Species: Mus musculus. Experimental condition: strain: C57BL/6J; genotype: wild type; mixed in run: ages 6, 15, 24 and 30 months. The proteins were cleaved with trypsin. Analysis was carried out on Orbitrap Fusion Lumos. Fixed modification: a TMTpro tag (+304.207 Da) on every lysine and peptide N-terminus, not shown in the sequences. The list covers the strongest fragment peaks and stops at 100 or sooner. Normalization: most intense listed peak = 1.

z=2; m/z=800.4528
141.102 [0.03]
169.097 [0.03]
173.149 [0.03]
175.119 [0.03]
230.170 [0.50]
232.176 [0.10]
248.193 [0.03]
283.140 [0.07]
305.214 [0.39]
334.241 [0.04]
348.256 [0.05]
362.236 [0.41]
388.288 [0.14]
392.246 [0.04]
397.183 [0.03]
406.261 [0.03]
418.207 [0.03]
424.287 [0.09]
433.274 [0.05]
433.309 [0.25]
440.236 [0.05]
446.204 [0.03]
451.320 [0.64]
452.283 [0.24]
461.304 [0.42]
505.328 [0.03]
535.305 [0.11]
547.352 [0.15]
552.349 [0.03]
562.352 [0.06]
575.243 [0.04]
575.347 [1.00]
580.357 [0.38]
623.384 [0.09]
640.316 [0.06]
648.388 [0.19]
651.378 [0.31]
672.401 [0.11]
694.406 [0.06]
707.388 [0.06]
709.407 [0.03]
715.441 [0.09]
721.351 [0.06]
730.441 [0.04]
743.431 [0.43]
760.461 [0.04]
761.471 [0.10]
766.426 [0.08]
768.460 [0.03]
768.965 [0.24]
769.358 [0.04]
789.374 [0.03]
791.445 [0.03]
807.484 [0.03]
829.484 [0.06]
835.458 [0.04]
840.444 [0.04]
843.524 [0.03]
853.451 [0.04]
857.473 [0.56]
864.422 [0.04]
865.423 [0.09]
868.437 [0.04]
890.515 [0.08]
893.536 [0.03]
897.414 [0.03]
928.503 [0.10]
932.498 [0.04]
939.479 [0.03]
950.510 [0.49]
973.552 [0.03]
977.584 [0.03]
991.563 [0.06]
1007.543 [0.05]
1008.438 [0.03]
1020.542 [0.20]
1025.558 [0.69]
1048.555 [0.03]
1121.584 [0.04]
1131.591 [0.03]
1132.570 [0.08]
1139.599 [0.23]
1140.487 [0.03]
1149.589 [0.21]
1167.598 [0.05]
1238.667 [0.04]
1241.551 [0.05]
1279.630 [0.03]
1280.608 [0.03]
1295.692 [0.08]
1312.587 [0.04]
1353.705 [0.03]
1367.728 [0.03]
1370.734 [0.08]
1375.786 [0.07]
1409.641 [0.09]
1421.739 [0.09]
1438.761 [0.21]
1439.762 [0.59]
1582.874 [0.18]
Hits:
  GVNPANYEK [0.99]
Calculated mass: 1598.8914 Da; Precursor error: -0.2 ppm; Protein: ADP-ribosylhydrolase ARH1 (Adprh, P54923); Species: Mus musculus; Neutral mass: 1598.891 Da; Order not shown by the fragments: none
Fragment annotation: internal-PA-28 (141.10) | internal-PA (169.10) | internal-NPA (283.14) | tag ion (305.21) | a1 (334.24) | b1 (362.24) | internal-NPAN (397.18) | a2 (433.31) | internal-PANY (446.20) | y1 (451.32) | b2 (461.30) | a3 (547.35) | y2-18 (562.35) | internal-PANYE (575.24) | b3 (575.35) | y2 (580.36) | b4 (672.40) | a5 (715.44) | b5 (743.43) | parent-18^2 (791.45) | a6 (829.48) | b6-17 (840.44) | b6 (857.47) | y5 (928.50) | y6-18 (1007.54) | b7 (1020.54) | y6 (1025.56) | y7-18 (1121.58) | y7 (1139.60) | b8 (1149.59) | y8 (1238.67)